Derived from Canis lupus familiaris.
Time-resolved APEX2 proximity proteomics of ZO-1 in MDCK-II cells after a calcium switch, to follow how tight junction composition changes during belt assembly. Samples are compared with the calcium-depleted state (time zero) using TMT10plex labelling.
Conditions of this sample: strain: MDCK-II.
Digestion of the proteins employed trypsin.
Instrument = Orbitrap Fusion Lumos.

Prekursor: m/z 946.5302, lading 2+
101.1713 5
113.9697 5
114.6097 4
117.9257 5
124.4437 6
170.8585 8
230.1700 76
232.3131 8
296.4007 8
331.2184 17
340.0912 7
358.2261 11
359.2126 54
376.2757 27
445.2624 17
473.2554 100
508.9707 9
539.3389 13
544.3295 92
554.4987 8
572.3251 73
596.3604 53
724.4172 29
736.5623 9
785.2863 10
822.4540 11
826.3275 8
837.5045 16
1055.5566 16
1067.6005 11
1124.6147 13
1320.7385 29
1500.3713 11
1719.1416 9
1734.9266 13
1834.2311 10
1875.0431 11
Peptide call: [+229.1629]-ENVPVGTEIQGYK[+229.1629]
Match confidence: almost certain
Error: +0.1 ppm; Bond coverage: 10 of 12; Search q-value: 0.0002; Order taken from the database: P4-V5, T7-E8
Fragment matches:
b2: 473.2554
a3: 544.3295
cleaved tag: 230.1700
b3: 572.3251
b1: 359.2126
y3: 596.3604
y4: 724.4172
y10: 1320.7385
y1: 376.2757
a1: 331.2184
a2: 445.2624
y5: 837.5045
b8: 1055.5566
y2: 539.3389
y8: 1124.6147
y7: 1067.6005